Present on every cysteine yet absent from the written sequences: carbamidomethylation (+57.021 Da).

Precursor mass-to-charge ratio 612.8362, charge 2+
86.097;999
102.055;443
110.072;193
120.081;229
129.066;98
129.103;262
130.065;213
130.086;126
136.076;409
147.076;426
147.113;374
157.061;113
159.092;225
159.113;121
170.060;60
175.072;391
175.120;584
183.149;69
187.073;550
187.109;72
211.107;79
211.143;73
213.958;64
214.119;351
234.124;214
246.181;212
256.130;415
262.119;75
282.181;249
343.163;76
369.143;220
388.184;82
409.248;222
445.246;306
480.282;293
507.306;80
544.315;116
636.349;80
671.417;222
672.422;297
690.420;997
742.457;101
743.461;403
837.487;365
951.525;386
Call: SSVNFPIAYVK (almost certain, 99%)
Modified residues: none | Molecular formula: C58H89N13O16 | Share of listed intensity explained: 67% | Backbone bonds with an ion: 8 of 10 | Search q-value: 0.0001 | From protein: Uncharacterized protein (MLI01_31650, A0A4Y4BCW4) | Position in protein: 44-54 | Neutral mass: 1223.658 Da | Residues the ladder does not order: P6-I7
Explained peaks:
immonium L/I	86.097
immonium F	120.081
y1-H2O	129.103
y1-NH3	130.086
immonium Y	136.076
a2	147.076
y1	147.113
b2-H2O	157.061
int. SV-CO	159.113
b2	175.072
int. PI-CO	183.149
int. SV	187.109
int. PI	211.143
int. VN	214.119
int. NF-CO	234.124
y2	246.181
b3-H2O	256.130
int. NF	262.119
int. PIA	282.181
b4	388.184
y3	409.248
int. PIAY	445.246
y4	480.282
int. PIAYV	544.315
y6	690.420
y7	837.487
y8	951.525

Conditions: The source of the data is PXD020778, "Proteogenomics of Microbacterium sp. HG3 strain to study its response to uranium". The sample originates from Microbacterium sp. The sample: strain: HG3. Proteins were digested with trypsin. MS instrument: Q Exactive HF.